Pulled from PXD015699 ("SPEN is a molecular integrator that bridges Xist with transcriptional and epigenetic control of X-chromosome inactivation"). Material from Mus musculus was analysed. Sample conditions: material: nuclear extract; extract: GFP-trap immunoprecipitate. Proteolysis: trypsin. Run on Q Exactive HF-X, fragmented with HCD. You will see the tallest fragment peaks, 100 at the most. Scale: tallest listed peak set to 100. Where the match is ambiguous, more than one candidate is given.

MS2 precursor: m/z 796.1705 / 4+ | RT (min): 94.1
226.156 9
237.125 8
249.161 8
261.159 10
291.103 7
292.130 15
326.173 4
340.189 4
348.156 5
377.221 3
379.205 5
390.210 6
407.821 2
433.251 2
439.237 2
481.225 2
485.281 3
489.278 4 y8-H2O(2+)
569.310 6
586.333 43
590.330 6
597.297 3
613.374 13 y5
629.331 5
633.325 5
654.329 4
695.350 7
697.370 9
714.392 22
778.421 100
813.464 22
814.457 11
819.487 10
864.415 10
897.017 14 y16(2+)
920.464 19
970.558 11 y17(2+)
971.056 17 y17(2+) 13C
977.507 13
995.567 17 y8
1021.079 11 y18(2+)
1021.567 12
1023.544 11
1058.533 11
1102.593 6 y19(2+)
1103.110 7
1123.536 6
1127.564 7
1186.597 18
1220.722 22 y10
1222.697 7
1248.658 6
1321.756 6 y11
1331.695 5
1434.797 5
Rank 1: QATYGDAGLTYTFSGLTLTPKPWVPVLER
Estimated confidence: 90%
Not ruled out: nothing close
Chemical formula: C148H225N35O43
Error: +1.0 ppm
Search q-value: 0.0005
Protein match: DNA oxidative demethylase ALKBH2 (Alkbh2, Q6P6J4)
Organism: Mus musculus
Observed mass: 3180.653 Da